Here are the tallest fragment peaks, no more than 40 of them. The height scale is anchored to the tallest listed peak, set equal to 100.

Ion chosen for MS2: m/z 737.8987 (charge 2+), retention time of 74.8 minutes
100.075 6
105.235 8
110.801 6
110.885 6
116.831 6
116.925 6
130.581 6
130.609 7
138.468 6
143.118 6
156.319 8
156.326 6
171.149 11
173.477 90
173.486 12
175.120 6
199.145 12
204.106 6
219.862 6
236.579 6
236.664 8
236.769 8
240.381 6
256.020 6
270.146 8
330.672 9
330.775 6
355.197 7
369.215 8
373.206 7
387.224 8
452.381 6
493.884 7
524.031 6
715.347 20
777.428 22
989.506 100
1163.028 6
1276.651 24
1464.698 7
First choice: VVSSLPDGLVAFDR - high, 90%
Molecular formula: C66H107N17O21
Monoisotopic mass: 1473.7827 Da
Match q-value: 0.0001
Protein: histidine kinase (zraS, Q725P2)
Organism: Nitratidesulfovibrio vulgaris
Precursor neutral mass: 1473.783 Da
Assignments: 171.149 a2; 175.120 y1; 199.145 b2; 355.197 b4-H2O; 373.206 b4; 387.224 int. VSSL; 777.428 y7; 989.506 y9; 1276.651 y12

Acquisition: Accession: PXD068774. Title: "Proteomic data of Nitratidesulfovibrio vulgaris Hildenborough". The sample material stems from Nitratidesulfovibrio vulgaris str. Hildenborough. The sample: strain: Hildenborough DSM 644; material: whole cell pellet; treatment: no sulfamethoxazole; dose: 0 µM; medium: hydrogen, acetate, sulfate; time: day 31, late stationary phase; extract: tryptic digest of crude extract. Digestion enzyme: trypsin. How were the spectra acquired? On Orbitrap Fusion, using HCD.